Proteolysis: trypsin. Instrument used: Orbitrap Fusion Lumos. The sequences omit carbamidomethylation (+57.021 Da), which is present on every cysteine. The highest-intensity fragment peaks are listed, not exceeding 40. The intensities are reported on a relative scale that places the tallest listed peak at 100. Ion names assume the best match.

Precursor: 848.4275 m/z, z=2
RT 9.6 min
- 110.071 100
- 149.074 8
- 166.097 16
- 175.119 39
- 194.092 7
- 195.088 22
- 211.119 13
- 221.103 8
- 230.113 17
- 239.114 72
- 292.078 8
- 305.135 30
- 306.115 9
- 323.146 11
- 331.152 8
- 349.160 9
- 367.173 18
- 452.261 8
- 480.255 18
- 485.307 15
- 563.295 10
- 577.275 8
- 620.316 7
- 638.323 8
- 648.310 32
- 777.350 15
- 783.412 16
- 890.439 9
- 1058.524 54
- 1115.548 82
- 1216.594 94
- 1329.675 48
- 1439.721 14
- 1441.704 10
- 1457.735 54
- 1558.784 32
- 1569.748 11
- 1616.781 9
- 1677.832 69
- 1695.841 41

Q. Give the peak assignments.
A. 110.071 = imm. H, 175.119 = y1, 211.119 = a2, 221.103 = b2-H2O, 230.113 = internal TQ, 239.114 = b2, 349.160 = b3-H2O, 367.173 = b3, 452.261 = a4, 480.255 = b4, 563.295 = b5-H2O, 577.275 = y4, 620.316 = b6-H2O, 638.323 = b6, 648.310 = y5, 777.350 = y6, 890.439 = y7, 1058.524 = y9, 1115.548 = y10, 1216.594 = y11, 1329.675 = y12, 1439.721 = y13-H2O, 1457.735 = y13, 1558.784 = y14, 1695.841 = parent

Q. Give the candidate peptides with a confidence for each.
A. HTQLTGPALEAWTDR
Confidence: almost certain

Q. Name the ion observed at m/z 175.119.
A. m/z 175.119: y1, the last residue (R), charge 1+.